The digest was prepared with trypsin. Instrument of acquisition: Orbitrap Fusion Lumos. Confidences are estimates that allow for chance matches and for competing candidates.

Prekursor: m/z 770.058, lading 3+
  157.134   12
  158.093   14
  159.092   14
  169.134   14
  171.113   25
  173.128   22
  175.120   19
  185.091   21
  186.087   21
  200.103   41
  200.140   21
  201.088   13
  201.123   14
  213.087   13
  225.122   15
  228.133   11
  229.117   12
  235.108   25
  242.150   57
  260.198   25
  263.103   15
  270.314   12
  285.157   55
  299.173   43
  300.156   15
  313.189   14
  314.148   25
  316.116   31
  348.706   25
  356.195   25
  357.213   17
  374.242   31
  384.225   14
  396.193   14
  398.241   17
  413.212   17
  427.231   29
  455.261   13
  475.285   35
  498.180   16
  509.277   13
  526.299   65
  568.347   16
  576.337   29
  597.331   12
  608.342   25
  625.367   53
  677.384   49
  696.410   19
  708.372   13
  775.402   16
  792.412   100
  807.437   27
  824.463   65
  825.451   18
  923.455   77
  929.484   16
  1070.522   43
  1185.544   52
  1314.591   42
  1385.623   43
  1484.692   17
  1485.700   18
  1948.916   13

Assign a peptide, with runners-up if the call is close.
LQNGVIAQVAEDFMDTTTNLK
Estimated probability: 90%
Could also be: LQNGIVAQVAEDFMDTTTNLK, 5%
The peaks leave doubt about the order of one residue pair.

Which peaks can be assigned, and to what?
260.198 = y2, 374.242 = y3, 475.285 = y4, 576.337 = y5, 677.384 = y6, 792.412 = y7, 923.455 = y8, 1070.522 = y9, 1185.544 = y10, 1314.591 = y11, 1385.623 = y12, 1484.692 = y13, 242.150 = b2, 356.195 = b3, 413.212 = b4, 625.367 = b6, 696.410 = b7, 824.463 = b8, 357.213 = y3-NH3, 225.122 = b2-NH3, 396.193 = b4-NH3, 608.342 = b6-NH3, 807.437 = b8-NH3, 171.113 = internal VA, 200.103 = internal AQ, 200.140 = internal QV-CO, 201.088 = internal AE, 228.133 = internal QV, 235.108 = internal DF-CO, 263.103 = internal DF, 299.173 = internal AQV, 300.156 = internal VAE, 313.189 = internal IAQ, 316.116 = internal AED, 384.225 = internal NGVI, 1485.700 = y13 iso1

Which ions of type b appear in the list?
b2, b3, b4, b6, b7 and b8.

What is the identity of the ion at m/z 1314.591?
m/z 1314.591 = y11; the last 11 residues (EDFMDTTTNLK), charge 1+.

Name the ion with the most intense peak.
m/z 792.412: y7, the last 7 residues (DTTTNLK), charge 1+.